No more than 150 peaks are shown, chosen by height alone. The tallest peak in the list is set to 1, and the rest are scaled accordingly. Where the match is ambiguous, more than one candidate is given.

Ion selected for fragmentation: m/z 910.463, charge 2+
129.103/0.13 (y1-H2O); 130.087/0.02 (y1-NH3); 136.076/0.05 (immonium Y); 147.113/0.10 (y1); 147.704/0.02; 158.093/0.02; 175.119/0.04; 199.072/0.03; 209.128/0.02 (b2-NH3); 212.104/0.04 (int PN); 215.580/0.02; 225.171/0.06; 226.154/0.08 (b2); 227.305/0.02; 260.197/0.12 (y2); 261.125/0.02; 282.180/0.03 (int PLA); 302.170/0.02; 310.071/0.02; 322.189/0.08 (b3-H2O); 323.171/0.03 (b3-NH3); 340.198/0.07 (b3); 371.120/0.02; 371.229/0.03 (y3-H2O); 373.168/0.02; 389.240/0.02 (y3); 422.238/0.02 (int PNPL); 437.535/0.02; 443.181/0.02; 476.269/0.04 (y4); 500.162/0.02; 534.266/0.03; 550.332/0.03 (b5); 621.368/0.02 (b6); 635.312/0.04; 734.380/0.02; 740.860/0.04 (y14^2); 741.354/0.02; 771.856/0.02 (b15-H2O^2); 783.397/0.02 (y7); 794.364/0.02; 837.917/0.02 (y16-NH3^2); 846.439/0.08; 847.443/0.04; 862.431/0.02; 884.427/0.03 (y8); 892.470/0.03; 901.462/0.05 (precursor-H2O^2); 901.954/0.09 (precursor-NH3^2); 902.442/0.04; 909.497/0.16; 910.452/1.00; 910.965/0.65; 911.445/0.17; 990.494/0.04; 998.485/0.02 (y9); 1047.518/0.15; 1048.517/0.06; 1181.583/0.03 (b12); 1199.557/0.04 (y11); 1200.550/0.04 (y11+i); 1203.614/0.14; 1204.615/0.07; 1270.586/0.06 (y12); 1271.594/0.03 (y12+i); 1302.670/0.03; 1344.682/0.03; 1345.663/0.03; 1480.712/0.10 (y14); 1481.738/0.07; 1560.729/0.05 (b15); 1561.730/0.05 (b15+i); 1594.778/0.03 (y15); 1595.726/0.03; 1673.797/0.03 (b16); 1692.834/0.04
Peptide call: KPNPLANSNTSGYSELK - leaning; else PKNPLANSNTSGYSELK - doubtful
Two adjacent residues could be the other way round.
Precursor neutral mass: 1818.911 Da

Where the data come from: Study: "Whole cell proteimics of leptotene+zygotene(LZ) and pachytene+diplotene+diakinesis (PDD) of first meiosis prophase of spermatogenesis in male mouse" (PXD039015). Source organism: Mus musculus. Cleavage enzyme: trypsin. Instrument used: Q Exactive Plus. Fragmentation used: HCD.